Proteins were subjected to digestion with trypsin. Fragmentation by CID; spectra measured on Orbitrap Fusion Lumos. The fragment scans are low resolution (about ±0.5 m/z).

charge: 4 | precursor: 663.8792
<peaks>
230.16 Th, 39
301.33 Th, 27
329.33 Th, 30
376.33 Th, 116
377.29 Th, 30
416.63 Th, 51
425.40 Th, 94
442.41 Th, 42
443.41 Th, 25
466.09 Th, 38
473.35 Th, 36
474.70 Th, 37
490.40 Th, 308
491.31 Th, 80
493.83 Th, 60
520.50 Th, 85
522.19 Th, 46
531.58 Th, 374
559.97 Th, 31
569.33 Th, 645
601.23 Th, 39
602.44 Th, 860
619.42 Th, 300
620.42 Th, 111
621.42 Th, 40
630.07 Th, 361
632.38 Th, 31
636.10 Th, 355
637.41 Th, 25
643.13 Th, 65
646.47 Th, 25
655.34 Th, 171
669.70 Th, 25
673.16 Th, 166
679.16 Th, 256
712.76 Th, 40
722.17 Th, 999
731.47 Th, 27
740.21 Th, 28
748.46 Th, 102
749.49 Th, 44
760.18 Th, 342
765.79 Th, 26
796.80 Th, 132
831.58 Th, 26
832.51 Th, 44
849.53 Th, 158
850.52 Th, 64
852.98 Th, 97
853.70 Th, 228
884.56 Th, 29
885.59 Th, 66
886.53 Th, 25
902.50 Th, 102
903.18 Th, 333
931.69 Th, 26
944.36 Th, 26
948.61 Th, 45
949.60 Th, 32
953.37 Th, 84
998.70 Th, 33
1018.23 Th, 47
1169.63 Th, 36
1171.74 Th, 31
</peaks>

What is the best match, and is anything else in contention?
1) [+229.1629]-SHDLK[+229.1629]PNGGNILVTEENK[+229.1629] (secure)

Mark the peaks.
376.33 is y1 | 377.29 is y1 M+1 | 425.40 is y5 2+ | 473.35 is y2-NH3 | 490.40 is y2 | 491.31 is y2 M+1 | 520.50 is b5 2+ | 531.58 is b11 3+ or y7 2+ | 569.33 is b3 | 602.44 is b13 3+ or y3-NH3 | 619.42 is y3 | 620.42 is y3 M+1 | 636.10 is b14 3+ or y9-H2O 2+ | 679.16 is b15 3+ | 722.17 is b16 3+ | 748.46 is y4 | 749.49 is y4 M+1 | 760.18 is b17 3+ | 796.80 is b11 2+ | 831.58 is y5-H2O | 832.51 is y5-NH3 | 849.53 is y5 | 850.52 is y5 M+1 | 852.98 is b12 2+ | 902.50 is b13 2+ | 948.61 is y6 | 949.60 is y6 M+1 | 953.37 is b14 2+

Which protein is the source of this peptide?
E3 ubiquitin-protein ligase Itchy homolog (ITCH, Q96J02), residues 717 to 734.

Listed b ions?
b3, b5, b11, b12, b13, b14, b15, b16 and b17.

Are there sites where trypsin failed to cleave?
Zero missed sites.

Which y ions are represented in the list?
y1, y2, y3, y4, y5 and y6.